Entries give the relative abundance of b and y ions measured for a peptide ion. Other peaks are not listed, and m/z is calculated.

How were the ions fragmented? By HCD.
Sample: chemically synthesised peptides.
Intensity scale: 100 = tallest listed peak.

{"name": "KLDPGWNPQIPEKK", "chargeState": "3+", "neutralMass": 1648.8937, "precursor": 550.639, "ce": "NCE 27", "MZ": [147.1128,242.1863,251.1552,275.2078,307.6972,349.1870,357.2133,371.7265,404.2504,406.2085,420.2529,454.2660,454.7349,477.2744,501.3031,511.2875,518.7642,575.3062,598.8248,614.3872,647.3511,688.3539,697.3668,704.8646,742.4457,752.4014,761.4066,811.4097,839.4985,953.5414,1036.5210,1139.6207,1149.6051], "ab": [7.1,5.6,3.4,21.8,2.6,7.3,38.4,0.8,1.1,6.3,100.0,1.7,11.8,9.9,80.2,20.1,14.7,11.0,2.1,35.3,60.8,1.6,37.7,17.1,9.5,4.1,13.5,59.5,58.7,6.4,14.8,0.9,4.7], "annotation": ["y1","b2","y4 2+","y2","y5 2+","b6 2+","b3","y6 2+","y3","b7 2+","y7 2+","b4","b8 2+","y8 2+","y4","b5","b9 2+","b10 2+","y10 2+","y5","y11 2+","b12 2+","b6","y12 2+","y6","b13 2+","y13 2+","b7","y7","y8","b9","y9","b10"]}

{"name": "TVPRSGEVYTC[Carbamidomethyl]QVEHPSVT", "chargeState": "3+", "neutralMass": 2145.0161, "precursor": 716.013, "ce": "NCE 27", "MZ": [110.0706,120.0655,201.1234,219.1339,403.2187,495.2562,528.7426,540.2776,579.2664,598.3307,669.3203,710.3323,727.3734,739.3588,768.3887,826.4418,872.4096,896.4472,964.4520,973.4573,989.5051,1013.9862,1056.4779,1090.5527,1157.5255,1250.5834], "ab": [13.8,58.3,60.8,11.1,51.5,8.2,15.1,20.8,16.9,8.1,28.0,42.9,36.1,8.6,35.9,85.4,37.3,30.4,47.9,100.0,53.7,25.4,39.3,23.6,33.3,8.0], "annotation": ["imm H","y1","b2","y2","y4","b9 2+","y9 2+","y5","y10 2+","b6","y6","y12 2+","b7","b13 2+","y7","b8","b15 2+","y8","b17 2+","y17 2+","b9","b18 2+","y9","b10","y10","b11"]}

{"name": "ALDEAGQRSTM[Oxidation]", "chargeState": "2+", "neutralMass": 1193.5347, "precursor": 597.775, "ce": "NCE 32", "MZ": [166.0532,185.1284,267.1009,300.1554,354.1329,383.6793,429.1980,510.2341,638.2927,695.3141,766.3512,841.4163,895.3938,1010.4208,1029.4960,1123.5048], "ab": [29.6,43.7,8.1,38.0,3.9,2.9,11.7,14.3,12.5,100.0,79.0,5.4,39.6,73.7,8.3,1.9], "annotation": ["y1","b2","y2","b3","y3","y7 2+","b4","y4","y5","y6","y7","b8","y8","y9","b10","y10"]}

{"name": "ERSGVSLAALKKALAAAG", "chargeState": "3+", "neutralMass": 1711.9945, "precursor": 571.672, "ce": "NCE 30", "MZ": [147.0764,218.1135,289.1506,308.6561,365.1981,400.7167,421.7766,436.2352,457.2951,492.8137,529.2729,601.3668,616.3049,620.8723,656.3908,712.9328,729.3890,748.4514,783.9699,800.4261,842.5458,871.4632,913.5829,984.5472,1112.6422], "ab": [77.1,20.8,7.2,12.9,25.5,59.0,6.4,29.2,8.5,8.5,27.0,16.6,96.9,13.7,46.1,50.0,100.0,86.1,99.1,75.1,15.5,61.4,14.8,25.8,9.6], "annotation": ["y2","y3","y4","b6 2+","b7 2+","b8 2+","y9 2+","b9 2+","y10 2+","y11 2+","b5","y7","b6","b12 2+","b13 2+","b14 2+","b7","b15 2+","b16 2+","b8","y9","b9","y10","b10","b11"]}

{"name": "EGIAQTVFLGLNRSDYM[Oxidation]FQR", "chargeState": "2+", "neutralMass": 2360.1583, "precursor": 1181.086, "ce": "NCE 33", "MZ": [175.1190,300.1554,303.1775,371.1925,450.2459,499.2511,600.2988,760.3447,846.4356,959.5197,1116.5652,1601.8282], "ab": [100.0,14.4,5.4,5.3,6.6,4.4,4.5,57.6,3.9,4.0,20.5,37.7], "annotation": ["y1","b3","y2","b4","y3","b5","b6","y5","b8","b9","y19 2+","b15"]}

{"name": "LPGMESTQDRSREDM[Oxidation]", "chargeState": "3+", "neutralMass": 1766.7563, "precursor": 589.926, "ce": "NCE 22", "MZ": [166.0532,211.1441,268.1656,281.0802,399.2061,405.1822,528.2487,620.7648,685.2861,750.8063,779.3170,827.8434,959.4139], "ab": [39.2,22.8,1.8,4.4,4.0,3.3,2.4,13.3,22.7,9.4,100.0,49.9,2.7], "annotation": ["y1","b2","b3","y2","b4","y6 2+","b5","y10 2+","y11 2+","y12 2+","y13 2+","y14 2+","b9"]}

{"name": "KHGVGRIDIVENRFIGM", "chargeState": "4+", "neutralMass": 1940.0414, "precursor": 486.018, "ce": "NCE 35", "MZ": [150.0583,207.0798,240.1399,266.1612,288.4997,318.1904,320.1638,323.1826,432.2459,440.2457,479.2725,488.2660,488.7880,492.2794,507.2732,538.3222,540.2960,541.3022,559.3031,578.9969,598.0041,602.8435,604.9894,623.3334,659.8649,737.3763,811.4497,866.4189], "ab": [100.0,54.8,1.7,11.4,3.6,1.3,1.5,0.8,27.0,3.1,0.9,0.6,24.1,24.7,0.9,6.7,1.7,17.2,2.1,9.1,15.5,1.6,0.8,3.0,1.6,8.8,2.3,6.4], "annotation": ["y1","y2","b5 2+","b2","b8 3+","b6 2+","y3","b3","b8 2+","b12 3+","b5","y12 3+","b9 2+","b13 3+","y13 3+","b10 2+","y14 3+","b14 3+","y15 3+","b15 3+","b16 3+","b11 2+","y16 3+","y5","b12 2+","y6","b14 2+","y7"]}

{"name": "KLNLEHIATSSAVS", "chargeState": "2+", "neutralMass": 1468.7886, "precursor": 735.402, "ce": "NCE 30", "MZ": [106.0499,205.1183,242.1863,276.1554,356.2292,363.1874,424.7531,450.2195,460.2716,469.3133,510.7955,554.3115,597.8275,622.3043,633.3461,682.8802,735.4148,848.4988,872.4472,919.5359,1020.5837,1107.6157,1194.6477,1228.6168,1265.6848,1341.7009], "ab": [1.7,24.7,3.4,1.3,2.9,1.2,16.9,1.8,37.3,4.1,42.1,25.9,50.4,1.8,100.0,42.3,67.3,32.8,3.1,29.2,12.6,5.7,4.9,3.0,25.3,1.2], "annotation": ["y1","y2","b2","y3","b3","y4","b7 2+","y5","b8 2+","b4","b9 2+","b10 2+","b11 2+","y7","b12 2+","b13 2+","b6","b7","y9","b8","b9","b10","b11","y12","b12","y13"]}

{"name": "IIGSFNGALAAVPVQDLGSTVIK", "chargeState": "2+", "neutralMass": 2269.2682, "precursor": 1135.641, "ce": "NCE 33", "MZ": [147.1128,227.1754,260.1969,284.1969,359.2653,371.2289,460.3130,518.2973,547.3450,604.3665,632.3402,689.3617,717.4505,760.3988,832.4775,873.4828,944.5200,960.5360,1015.5571,1059.6045,1114.6255,1156.6572,1255.7256,1326.7627,1397.7998,1510.8839,1581.9210,1638.9425,1752.9855], "ab": [2.9,11.0,6.0,6.0,2.8,4.1,6.8,1.5,6.4,19.7,3.2,2.8,21.5,8.9,11.9,3.6,4.3,8.6,3.0,2.5,2.3,100.0,18.5,22.2,23.4,12.5,2.2,4.4,2.1], "annotation": ["y1","b2","y2","b3","y3","b4","y4","b5","y5","y6","b6","b7","y7","b8","y8","b9","b10","y9","b11","y10","b12","y11","y12","y13","y14","y15","y16","y17","y18"]}

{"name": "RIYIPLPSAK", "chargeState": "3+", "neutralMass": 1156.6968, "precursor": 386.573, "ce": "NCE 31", "MZ": [147.1128,201.6210,218.1499,270.1924,305.1819,306.6894,402.2347,433.2558,515.3188,546.3398,612.3715,643.3926,756.4767], "ab": [8.4,6.1,16.2,13.1,17.9,5.5,88.2,73.0,7.3,100.0,20.5,0.4,2.0], "annotation": ["y1","y4 2+","y2","b2","y3","y6 2+","y4","b3","y5","b4","y6","b5","b6"]}

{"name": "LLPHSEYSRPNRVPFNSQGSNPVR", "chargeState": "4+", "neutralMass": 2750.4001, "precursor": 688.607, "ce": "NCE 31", "MZ": [175.1190,186.1237,227.1754,274.1874,371.2401,485.2831,572.3151,601.7993,629.3365,638.0014,677.3617,692.3558,727.3714,729.3840,735.3701,757.3951,764.3807,794.3964,810.0670,826.7473,834.9319,842.4179,844.4272,880.1126,958.4701,1105.5385,1146.0674,1202.5913,1301.6597], "ab": [15.8,0.5,8.3,0.5,4.3,1.8,1.7,0.8,8.6,0.6,0.6,5.7,0.8,0.9,7.1,2.4,75.8,4.3,41.6,0.7,7.1,100.0,3.0,2.2,1.5,0.8,1.2,3.3,0.6], "annotation": ["y1","y3 2+","b2","y2","y3","y4","y5","y11 2+","y6","y17 3+","b6","y18 3+","b19 3+","y13 2+","y19 3+","y7","y20 3+","b21 3+","y21 3+","b22 3+","y15 2+","y22 3+","y8","y23 3+","y9","y10","y20 2+","y11","y12"]}

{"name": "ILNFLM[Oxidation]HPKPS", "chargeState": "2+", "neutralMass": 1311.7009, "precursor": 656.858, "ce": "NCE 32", "MZ": [203.1026,227.1754,331.1976,341.2183,356.6760,413.2180,428.2504,486.7522,488.2867,543.7737,555.8101,565.3093,600.3157,601.3708,604.3364,712.3447,748.4062,825.4287,885.4651,972.4971,1086.5400,1110.6128,1199.6241], "ab": [100.0,46.2,10.7,31.6,1.0,2.5,38.0,7.6,9.9,22.6,1.0,15.7,18.4,3.1,1.0,22.4,3.7,27.9,15.2,24.7,56.0,7.3,7.3], "annotation": ["y2","b2","y3","b3","y6 2+","y7 2+","y4","y8 2+","b4","y9 2+","b9 2+","y5","y10 2+","b5","b10 2+","y6","b6","y7","b7","y8","y9","b9","y10"]}

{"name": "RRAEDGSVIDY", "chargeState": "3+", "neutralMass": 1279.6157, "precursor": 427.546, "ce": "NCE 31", "MZ": [182.0812,192.6269,257.1483,297.1081,313.2095,314.6617,343.1725,384.2466,386.6884,436.2227,492.7647,513.2892,550.2782,628.3162,772.3696,871.4380], "ab": [79.3,0.3,3.4,31.4,0.7,46.5,4.5,0.7,59.2,100.0,30.4,0.5,86.2,2.0,2.7,10.5], "annotation": ["y1","b3 2+","b4 2+","y2","b2","b5 2+","b6 2+","b3","b7 2+","b8 2+","b9 2+","b4","b10 2+","b5","b7","b8"]}

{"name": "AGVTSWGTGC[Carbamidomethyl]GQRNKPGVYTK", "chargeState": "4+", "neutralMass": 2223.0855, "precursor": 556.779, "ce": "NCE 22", "MZ": [129.0659,147.1128,228.1343,329.1819,416.2140,488.9174,522.6000,541.6071,553.2670,602.2933,603.6335,632.6442,659.3148,666.3268,699.3496,718.3568,783.3963,811.9070,904.9467], "ab": [4.1,1.1,12.6,9.5,3.8,2.8,2.4,32.8,9.0,3.7,43.4,54.1,2.5,100.0,7.5,13.4,2.2,8.9,2.6], "annotation": ["b2","y1","b3","b4","b5","y13 3+","y14 3+","y15 3+","b16 3+","b6","y16 3+","y17 3+","b7","y18 3+","y19 3+","y20 3+","y14 2+","y15 2+","y16 2+"]}